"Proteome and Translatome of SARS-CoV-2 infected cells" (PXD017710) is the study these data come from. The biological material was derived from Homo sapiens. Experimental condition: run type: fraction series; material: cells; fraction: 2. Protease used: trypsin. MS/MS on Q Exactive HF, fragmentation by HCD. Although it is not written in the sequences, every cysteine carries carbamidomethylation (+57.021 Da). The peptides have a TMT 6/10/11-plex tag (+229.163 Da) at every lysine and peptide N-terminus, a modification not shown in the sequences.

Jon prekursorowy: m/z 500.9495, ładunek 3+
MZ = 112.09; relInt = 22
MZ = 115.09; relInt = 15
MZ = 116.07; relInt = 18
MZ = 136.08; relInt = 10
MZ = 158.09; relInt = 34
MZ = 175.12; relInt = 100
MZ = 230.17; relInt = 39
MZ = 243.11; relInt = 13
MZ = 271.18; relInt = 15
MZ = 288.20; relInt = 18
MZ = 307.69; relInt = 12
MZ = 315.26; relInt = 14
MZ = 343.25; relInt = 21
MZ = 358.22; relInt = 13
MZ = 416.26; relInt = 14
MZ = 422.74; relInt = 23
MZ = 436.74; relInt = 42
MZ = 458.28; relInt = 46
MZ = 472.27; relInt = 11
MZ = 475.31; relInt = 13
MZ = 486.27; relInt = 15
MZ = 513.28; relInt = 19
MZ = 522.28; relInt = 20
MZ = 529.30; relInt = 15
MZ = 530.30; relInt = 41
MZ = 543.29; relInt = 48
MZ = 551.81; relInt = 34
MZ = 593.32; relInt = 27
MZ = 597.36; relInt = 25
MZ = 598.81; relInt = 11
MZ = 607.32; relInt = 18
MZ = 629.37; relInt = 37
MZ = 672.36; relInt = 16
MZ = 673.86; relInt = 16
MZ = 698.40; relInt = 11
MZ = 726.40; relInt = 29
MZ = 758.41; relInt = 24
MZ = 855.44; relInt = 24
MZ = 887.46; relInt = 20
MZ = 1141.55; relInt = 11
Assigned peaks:
- y1, 175.12
- y2, 288.20
- y3, 416.26
- y4, 530.30
- y5, 629.37
- y6, 758.41
- y7, 887.46
- y8++, 522.28
- b1, 343.25
- b2, 458.28
- b3++, 307.69
- b5++, 436.74
- b6++, 486.27
- b7++, 543.29
- b8++, 607.32
- y1-NH3, 158.09
- y2-NH3, 271.18
- y4-NH3, 513.28
- y9-NH3, 1141.55
- b3-NH3, 597.36
- b4-NH3, 726.40
- b5-NH3, 855.44
- b8-NH3++, 598.81
- a1, 315.26
- internal NQ, 243.11
- immonium R-NH3, 112.09
- tag ion, 230.17
Suggested sequence: IDREEVNQLR
Assignment confidence: 0.99
Also possible: none
Modifications: only the fixed ones; Monoisotopic mass: 1499.8259 Da; Matched intensity: 77%; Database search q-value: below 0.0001; Protein: Protocadherin-7 (PCDH7, O60245); Position in protein: 373-382; Observed mass: 1499.827 Da